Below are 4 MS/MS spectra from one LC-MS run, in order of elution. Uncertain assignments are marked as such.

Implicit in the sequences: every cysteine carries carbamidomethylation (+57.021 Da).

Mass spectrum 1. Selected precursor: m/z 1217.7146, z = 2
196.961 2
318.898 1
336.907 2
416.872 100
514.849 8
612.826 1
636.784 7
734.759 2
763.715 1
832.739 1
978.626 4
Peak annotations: no assignments
Ranked matches: unidentified
Observed mass: 2433.415 Da

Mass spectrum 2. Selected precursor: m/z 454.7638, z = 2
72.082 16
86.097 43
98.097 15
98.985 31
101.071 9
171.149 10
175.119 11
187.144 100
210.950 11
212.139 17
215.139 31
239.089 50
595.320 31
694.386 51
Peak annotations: y1 +R (175.119), y5 (595.320), y6 +V (694.386), b2 +TI (215.139), a2 (187.144), Imm-V (72.082), Imm-L/I (86.097)
Ranked matches:
* TIVVYGTR [75%]
Observed mass: 907.513 Da

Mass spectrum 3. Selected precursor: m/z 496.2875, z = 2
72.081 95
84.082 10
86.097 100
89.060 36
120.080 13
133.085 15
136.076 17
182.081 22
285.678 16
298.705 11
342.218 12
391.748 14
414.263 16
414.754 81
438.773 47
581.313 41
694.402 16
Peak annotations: no assignments
Ranked matches: no peptide assigned
Observed mass: 990.560 Da

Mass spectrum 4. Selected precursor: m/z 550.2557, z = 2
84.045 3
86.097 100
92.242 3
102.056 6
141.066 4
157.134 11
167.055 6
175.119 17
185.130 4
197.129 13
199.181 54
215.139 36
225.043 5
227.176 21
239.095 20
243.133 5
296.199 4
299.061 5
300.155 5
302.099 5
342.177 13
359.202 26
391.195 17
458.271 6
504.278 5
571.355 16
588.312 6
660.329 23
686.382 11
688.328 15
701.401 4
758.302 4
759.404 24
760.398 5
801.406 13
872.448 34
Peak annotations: y1 +R (175.119), y3 +SE (391.195), y4 +L (504.278), y6 +S[+79.9663]S (758.302), b2 +EL (243.133), y6-H3PO4 (660.329), y7-H3PO4 (759.404), a1 (102.056), a2 (215.139), Imm-E-H2O (84.045), Imm-L/I (86.097)
Ranked matches:
* ELVS[+79.9663]SLSER [85%]
Error: +0.9 ppm
Observed mass: 1098.497 Da

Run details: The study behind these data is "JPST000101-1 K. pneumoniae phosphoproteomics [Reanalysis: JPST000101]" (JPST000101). Sample organism: Klebsiella pneumoniae. Experimental condition: extract: phosphopeptide enrichment. enzyme=trypsin. The peptides were measured on TripleTOF 5600.